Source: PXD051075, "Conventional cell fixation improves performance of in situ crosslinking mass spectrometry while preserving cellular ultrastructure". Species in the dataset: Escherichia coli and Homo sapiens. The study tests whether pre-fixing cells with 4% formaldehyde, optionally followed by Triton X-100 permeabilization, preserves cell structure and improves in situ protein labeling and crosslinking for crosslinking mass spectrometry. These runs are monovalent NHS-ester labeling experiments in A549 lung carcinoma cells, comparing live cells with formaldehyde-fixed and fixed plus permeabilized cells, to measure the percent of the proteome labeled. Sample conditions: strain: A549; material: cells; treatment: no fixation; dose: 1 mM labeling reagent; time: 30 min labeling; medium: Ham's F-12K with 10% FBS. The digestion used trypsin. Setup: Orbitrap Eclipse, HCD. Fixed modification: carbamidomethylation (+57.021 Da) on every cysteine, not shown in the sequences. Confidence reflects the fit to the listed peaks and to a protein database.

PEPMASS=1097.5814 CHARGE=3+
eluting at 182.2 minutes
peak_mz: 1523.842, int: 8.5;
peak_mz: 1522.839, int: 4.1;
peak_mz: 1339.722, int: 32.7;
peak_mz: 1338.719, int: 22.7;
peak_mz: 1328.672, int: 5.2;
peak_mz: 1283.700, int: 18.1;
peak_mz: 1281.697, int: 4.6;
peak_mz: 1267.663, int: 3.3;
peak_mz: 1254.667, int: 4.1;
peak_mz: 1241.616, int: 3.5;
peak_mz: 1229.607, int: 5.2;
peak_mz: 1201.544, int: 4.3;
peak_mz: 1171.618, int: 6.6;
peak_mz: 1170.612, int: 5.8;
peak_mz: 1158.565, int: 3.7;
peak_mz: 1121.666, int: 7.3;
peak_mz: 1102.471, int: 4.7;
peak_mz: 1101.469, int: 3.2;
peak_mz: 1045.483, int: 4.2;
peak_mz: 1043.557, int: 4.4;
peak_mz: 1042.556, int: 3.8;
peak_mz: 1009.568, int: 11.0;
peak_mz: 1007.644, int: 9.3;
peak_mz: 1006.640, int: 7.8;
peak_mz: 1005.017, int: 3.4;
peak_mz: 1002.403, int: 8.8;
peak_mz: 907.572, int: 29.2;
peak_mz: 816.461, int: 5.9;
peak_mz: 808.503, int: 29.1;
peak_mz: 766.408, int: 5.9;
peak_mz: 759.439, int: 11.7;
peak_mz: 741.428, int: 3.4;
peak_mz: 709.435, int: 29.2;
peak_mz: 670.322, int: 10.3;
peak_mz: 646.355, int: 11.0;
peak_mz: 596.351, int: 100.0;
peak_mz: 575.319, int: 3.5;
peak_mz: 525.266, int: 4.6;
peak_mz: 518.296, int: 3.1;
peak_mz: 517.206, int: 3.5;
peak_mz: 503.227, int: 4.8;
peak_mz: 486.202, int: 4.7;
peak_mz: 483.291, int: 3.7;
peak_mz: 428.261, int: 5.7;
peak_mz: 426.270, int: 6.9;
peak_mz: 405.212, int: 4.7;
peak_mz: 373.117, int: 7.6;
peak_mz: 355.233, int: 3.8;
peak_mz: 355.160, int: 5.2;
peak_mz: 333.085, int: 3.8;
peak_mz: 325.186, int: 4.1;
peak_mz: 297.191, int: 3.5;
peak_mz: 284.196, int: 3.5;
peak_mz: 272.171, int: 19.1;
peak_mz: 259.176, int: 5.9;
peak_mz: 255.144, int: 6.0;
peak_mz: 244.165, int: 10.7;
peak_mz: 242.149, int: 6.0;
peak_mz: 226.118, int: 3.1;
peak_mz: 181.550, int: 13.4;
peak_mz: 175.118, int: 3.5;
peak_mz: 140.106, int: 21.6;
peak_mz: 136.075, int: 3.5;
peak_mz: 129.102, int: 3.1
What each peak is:
- y6, 596.351
- y13 isotope, 1339.722
- y9, 907.572
- y7, 709.435
- y8, 808.503
- y13, 1338.719
- y2, 272.171
- b12, 1283.700
- b7, 759.439
- b6, 646.355
- internal PDCLK[Propionyl], 670.322
- y10 isotope, 1007.644
- y10, 1006.640
- internal PDC, 373.117
- y11, 1121.666
- b4, 426.270
- b11 isotope, 1171.618
- b3, 242.149
- y2-NH3, 255.144
- b8, 816.461
- b11, 1170.612
- y4, 428.261
- internal PEQ, 355.160
- internal LPDC, 486.202
- internal K[Propionyl]GY, 405.212
- y12, 1281.697
- b10 isotope, 1043.557
- y14, 1522.839
- internal PAGV, 325.186
- b10, 1042.556
- internal AVK[Propionyl], 355.233
- internal GCD, 333.085
- b5, 483.291
- imm(Y), 136.075
- internal K[Propionyl]GCD, 517.206
- internal VK[Propionyl], 284.196
- y1, 175.118
- b7-H2O, 741.428
- internal PAG, 226.118
- internal K[Propionyl]GYL, 518.296
Proposed sequence: AAVK[Propionyl]GYLGPEQLPDCLK[Propionyl]GCDVVVIPAGVPR
Estimated confidence: 90%
Modified residues: propionylation on K4 and propionylation on K17
Calculated monoisotopic mass: 3289.7203 Da
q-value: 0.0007
From protein: Malate dehydrogenase, mitochondrial (MDH2, P40926)
Taxon: Homo sapiens
Neutral mass: 3289.722 Da
Order taken from the database: A1-V3, P9-E10, P13-L16, P25-A26, G27-V28